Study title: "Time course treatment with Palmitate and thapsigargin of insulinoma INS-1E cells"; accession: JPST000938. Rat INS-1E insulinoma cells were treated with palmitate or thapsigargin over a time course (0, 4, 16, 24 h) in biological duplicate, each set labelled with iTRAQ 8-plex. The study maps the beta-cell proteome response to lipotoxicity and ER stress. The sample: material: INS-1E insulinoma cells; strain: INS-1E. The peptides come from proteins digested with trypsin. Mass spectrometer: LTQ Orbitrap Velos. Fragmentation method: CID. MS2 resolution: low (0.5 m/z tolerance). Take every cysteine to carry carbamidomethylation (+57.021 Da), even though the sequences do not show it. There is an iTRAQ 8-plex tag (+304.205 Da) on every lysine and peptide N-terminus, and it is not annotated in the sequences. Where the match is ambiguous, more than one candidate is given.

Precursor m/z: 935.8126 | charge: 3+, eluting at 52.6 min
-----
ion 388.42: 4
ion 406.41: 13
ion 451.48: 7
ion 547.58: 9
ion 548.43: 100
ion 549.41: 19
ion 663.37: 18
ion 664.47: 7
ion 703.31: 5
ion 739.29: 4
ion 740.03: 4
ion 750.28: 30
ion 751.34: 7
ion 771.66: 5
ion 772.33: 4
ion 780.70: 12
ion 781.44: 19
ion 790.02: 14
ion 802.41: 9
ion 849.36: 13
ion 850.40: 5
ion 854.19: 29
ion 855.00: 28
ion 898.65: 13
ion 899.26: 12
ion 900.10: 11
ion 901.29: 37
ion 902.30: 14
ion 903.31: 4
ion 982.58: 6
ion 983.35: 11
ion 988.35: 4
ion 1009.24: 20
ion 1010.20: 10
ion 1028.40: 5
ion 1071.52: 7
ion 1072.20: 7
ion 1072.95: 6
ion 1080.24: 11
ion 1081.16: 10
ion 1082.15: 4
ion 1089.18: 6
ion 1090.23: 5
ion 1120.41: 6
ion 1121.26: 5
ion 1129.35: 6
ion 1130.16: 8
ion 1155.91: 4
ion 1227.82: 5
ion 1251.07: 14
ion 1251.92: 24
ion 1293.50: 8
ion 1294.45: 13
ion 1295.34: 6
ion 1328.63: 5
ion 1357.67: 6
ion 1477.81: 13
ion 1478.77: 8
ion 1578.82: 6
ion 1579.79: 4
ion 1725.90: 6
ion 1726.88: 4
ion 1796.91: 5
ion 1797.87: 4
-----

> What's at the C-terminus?
It is lysine (K).

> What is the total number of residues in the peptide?
The peptide has 20 residues.

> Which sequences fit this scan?
TPAEVVSTCDITFACVSDPK 99%

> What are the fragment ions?
y(2) 548.43 | y(3) 663.37 | y(4) 750.28 | y(5) 849.36 | y(6) 1009.24 | y(7) 1080.24 | y(9) 1328.63 | b(4) 703.31 | b(5) 802.41 | b(6) 901.29 | b(7) 988.35 | b(11) 1477.81 | b(11)++ 739.29 | b(12) 1578.82 | b(12)++ 790.02 | b(13) 1725.90 | b(14) 1796.91 | b(14)++ 898.65 | b(16)++ 1028.40 | b(17)++ 1072.20 | b(18)++ 1129.35 | b(8)-H2O 1071.52 | b(12)-H2O++ 780.70 | b(13)-H2O++ 854.19 | b(18)-H2O++ 1120.41 | y(2) isotope 549.41 | y(3) isotope 664.47 | y(4) isotope 751.34 | y(5) isotope 850.40 | b(6) isotope 902.30 | y(6) isotope 1010.20 | b(11) isotope 1478.77 | b(12) isotope 1579.79 | b(13) isotope 1726.88 | b(14) isotope 1797.87

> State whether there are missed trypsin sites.
Zero.

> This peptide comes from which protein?
Cytokine-like nuclear factor N-PAC (Glyr1, Q5RKH0, Rattus norvegicus), residues 315 to 334.